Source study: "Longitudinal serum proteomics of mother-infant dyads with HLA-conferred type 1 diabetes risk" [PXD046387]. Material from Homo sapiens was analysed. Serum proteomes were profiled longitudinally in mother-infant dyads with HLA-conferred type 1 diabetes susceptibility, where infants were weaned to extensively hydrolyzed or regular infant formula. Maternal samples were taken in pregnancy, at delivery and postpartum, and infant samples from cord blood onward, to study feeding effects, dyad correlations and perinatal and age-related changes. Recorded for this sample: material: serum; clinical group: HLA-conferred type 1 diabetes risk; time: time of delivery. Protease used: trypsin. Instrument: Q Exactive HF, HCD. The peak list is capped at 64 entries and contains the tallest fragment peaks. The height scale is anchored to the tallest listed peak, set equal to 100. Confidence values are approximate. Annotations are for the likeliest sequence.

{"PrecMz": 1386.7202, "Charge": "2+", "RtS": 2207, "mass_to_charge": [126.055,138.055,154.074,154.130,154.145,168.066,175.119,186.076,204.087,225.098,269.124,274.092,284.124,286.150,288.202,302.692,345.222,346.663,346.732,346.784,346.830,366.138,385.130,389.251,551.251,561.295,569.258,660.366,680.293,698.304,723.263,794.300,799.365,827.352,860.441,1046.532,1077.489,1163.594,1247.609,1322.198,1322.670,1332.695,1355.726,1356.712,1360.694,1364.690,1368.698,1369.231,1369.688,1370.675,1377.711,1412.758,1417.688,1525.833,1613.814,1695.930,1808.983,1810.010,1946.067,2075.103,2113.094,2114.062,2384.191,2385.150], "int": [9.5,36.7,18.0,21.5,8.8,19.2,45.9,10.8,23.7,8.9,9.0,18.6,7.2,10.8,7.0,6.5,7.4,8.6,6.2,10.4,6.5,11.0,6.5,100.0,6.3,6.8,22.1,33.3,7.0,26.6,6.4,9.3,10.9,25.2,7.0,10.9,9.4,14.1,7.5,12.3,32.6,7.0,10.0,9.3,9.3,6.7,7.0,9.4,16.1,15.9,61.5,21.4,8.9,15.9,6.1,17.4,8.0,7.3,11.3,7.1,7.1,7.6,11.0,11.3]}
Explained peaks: y1 +R = 175.119, y2 +I = 288.202, y3 +T = 389.251, y5 +GD = 561.295, y6 +V = 660.366, y8 +AE = 860.441, y9 +W = 1046.532, y12 +PVI = 1355.726, y13 +G = 1412.758, y14 +L = 1525.833, y16 +GI = 1695.930, y18 +HL = 1946.067, y19 +E = 2075.103, y24^2+ = 1322.198, b2 +ER = 286.150, b5 +GPE = 569.258, b6 +E = 698.304, b7 +E = 827.352, b9 +HL = 1077.489, b11 +GI = 1247.609, b12 +L = 1360.694, b13 +G = 1417.688, b15 +PV = 1613.814, b19 = 2113.094, b22 +VGD = 2384.191, b2-NH3 = 269.124, b5-H2O = 551.251, b6-H2O = 680.293, a12 = 1332.695, parent-H2O^2+ = 1377.711, int. GPE = 284.124
Proposed sequence: ERGPEEEHLGILGPVIWAEVGDTIR
Estimated probability: 99%
Molecular formula: C123H194N34O39 | Intensity explained: 57% | Measured neutral mass: 2771.426 Da | Order taken from the database: G3-E5, H8-L9, G10-I11, P14-V15, A18-E19, G21-D22